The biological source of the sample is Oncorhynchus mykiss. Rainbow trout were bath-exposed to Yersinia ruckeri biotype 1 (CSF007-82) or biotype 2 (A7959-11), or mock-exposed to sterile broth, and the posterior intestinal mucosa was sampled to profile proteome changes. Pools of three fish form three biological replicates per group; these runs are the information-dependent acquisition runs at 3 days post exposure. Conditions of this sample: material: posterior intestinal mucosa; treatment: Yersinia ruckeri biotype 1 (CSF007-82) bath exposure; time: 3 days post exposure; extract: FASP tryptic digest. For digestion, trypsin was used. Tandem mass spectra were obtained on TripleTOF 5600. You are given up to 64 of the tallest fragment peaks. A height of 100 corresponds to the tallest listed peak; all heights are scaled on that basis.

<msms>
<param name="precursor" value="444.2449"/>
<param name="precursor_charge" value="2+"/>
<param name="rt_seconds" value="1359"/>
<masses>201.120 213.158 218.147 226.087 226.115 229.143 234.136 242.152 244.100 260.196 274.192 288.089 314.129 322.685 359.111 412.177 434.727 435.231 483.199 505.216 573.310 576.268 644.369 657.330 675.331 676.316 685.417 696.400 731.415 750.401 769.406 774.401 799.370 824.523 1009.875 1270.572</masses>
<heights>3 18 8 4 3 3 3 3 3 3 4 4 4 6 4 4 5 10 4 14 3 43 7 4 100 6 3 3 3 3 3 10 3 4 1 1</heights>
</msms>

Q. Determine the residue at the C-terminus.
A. It is lysine (K).

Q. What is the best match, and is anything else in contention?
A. LVVAGDDAK - 0.99

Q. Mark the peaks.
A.
m/z 675.331: y(7)
m/z 576.268: y(6)
m/z 213.158: b(2)
m/z 505.216: y(5)
m/z 774.401: y(8)
m/z 218.147: y(2)
m/z 657.330: y(7)-H2O
m/z 201.120: y(2)-NH3

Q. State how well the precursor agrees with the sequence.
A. The computed m/z is 444.2453; the error is therefore -0.8 ppm.

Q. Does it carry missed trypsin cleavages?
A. Missed cleavages: none.

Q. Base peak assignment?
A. Peak at m/z 675.331, assigned y(7): the last 7 residues (VAGDDAK), charge 1+.